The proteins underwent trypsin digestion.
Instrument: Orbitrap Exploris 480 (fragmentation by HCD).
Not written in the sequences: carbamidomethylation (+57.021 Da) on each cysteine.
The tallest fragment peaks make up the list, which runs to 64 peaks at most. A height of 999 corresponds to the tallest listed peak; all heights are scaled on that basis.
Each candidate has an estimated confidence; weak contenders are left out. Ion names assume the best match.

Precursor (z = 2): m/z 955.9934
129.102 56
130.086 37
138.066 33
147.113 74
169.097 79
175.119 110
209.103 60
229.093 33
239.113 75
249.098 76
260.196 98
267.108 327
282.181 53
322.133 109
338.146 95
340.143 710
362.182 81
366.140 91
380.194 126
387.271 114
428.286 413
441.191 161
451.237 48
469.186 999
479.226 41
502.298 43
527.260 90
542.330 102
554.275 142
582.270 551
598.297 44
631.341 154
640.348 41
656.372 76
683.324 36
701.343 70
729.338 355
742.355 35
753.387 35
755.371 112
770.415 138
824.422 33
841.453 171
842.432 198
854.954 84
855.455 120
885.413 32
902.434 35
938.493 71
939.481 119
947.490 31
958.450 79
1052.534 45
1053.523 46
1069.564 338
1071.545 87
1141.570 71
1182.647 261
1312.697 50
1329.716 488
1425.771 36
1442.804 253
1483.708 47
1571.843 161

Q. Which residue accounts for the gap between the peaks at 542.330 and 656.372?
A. The residue matching the gap of 114.042 is asparagine (N), residue mass 114.043.

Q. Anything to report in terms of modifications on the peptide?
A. No, none.

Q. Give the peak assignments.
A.
y1 +K: 147.113
y2 +L: 260.196
y4 +PA: 428.286
y5 +N: 542.330
y6 +N: 656.372
y7 +N: 770.415
y8 +A: 841.453
y10 +DL: 1069.564
y11 +I: 1182.647
y12 +F: 1329.716
y13 +I: 1442.804
y14 +E: 1571.843
y15(2+) +H: 854.954
b3 +MAH: 340.143
b4 +E: 469.186
b5 +I: 582.270
b6 +F: 729.338
b8(2+) +ID: 479.226
b10 +LA: 1141.570
b13 +NNN: 1483.708
b13(2+): 742.355
y1-H2O: 129.102
y1-NH3: 130.086
y7-NH3: 753.387
y12-NH3: 1312.697
y13-NH3: 1425.771
b3-H2O: 322.133
a4: 441.191
a5: 554.275
a6: 701.343
internal-PA: 169.097
internal-AH: 209.103
internal-NN: 229.093
internal-HE-CO: 239.113
internal-HE-H2O: 249.098
internal-HE: 267.108
internal-PAL: 282.181
internal-AHE: 338.146
internal-HEI-H2O: 362.182
internal-HEI: 380.194
internal-HEIF: 527.260
y15(2+) iso1: 855.455

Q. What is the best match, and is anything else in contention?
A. MAHEIFIDLANNNPALK
How sure: 0.99
Next best: none in contention